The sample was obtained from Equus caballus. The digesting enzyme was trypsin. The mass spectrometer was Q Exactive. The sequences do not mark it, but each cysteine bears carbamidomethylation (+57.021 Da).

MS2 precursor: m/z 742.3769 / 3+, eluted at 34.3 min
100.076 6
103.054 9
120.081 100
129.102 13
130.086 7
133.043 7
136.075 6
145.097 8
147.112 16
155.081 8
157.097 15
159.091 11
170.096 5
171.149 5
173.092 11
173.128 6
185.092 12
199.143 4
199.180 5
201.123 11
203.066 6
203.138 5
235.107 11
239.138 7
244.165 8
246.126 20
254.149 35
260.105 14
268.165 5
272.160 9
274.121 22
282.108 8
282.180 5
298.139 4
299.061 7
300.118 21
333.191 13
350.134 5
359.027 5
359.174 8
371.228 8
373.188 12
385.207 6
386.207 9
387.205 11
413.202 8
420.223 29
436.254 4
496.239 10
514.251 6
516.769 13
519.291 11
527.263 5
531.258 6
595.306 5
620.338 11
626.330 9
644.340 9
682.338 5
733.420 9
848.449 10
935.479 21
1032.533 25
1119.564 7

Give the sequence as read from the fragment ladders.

Neutral precursor mass: 2224.109 Da, from m/z 742.3769 at charge 3+.

The y ions, taken from the C-terminus, build up from water plus a proton (19.018):
y1 147.112: +128.094 = K
y2 333.191: +186.079 = W
y3 420.223: +87.032 = S
y4 519.291: +99.068 = V
y5 620.338: +101.047 = T
y6 733.420: +113.082 = L/I
y7 848.449: +115.029 = D
y8 935.479: +87.030 = S
y9 1032.533: +97.054 = P
y10 1119.564: +87.031 = S
Step from the last y ion to MH+: 1105.55 = a gap, not read here

Reading from the N-terminal end, the b series starts at a proton (1.007):
b2 173.092: +172.085 = perhaps A + T (order unknown)
b3 272.160: +99.068 = V
b4 371.228: +99.068 = V
b5 531.258: +160.030 = C(+57.02)
b6 644.340: +113.082 = L/I

Joining the ladders at b 644.340 and y 1119.564: 462.22 = a gap, not read here

Combined: {172.085}VVCL{462.22}SPSDLTVSWK. These steps give only the mass of each gap. L stands for leucine or isoleucine, which have the same mass.

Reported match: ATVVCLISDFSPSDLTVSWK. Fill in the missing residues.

AT weighs 172.085, for the gap of 172.085.
ISDF weighs 462.211, for the gap of 462.22.
Peptide mass: 2224.109 Da (calculated).

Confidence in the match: secure
Fragment assignments: 120.081 (immonium F) | 129.102 (y1-H2O) | 130.086 (y1-NH3) | 133.043 (immonium C(cam)) | 145.097 (a2) | 147.112 (y1) | 155.081 (b2-H2O) | 157.097 (internal-SP-CO) | 159.091 (immonium W) | 171.149 (internal-VV-CO) | 173.092 (b2) | 173.128 (internal-TV-CO) | 185.092 (internal-SP) | 199.143 (internal-VV) | 201.123 (internal-TV) | 203.066 (internal-SD) | 235.107 (internal-FS) | 244.165 (a3) | 246.126 (internal-CL-CO) | 254.149 (b3-H2O) | 260.105 (internal-VC) | 272.160 (b3) | 274.121 (internal-CL) | 282.108 (internal-PSD-H2O) | 300.118 (internal-PSD) | 333.191 (y2) | 350.134 (internal-SDF) | 359.174 (internal-VVC) | 371.228 (b4) | 373.188 (internal-VCL) | 387.205 (internal-CLI) | 413.202 (internal-PSDL) | 420.223 (y3) | 514.251 (internal-PSDLT) | 516.769 (y9^2) | 519.291 (y4) | 531.258 (b5) | 620.338 (y5) | 626.330 (b6-H2O) | 644.340 (b6) | 733.420 (y6) | 848.449 (y7) | 935.479 (y8) | 1032.533 (y9) | 1119.564 (y10)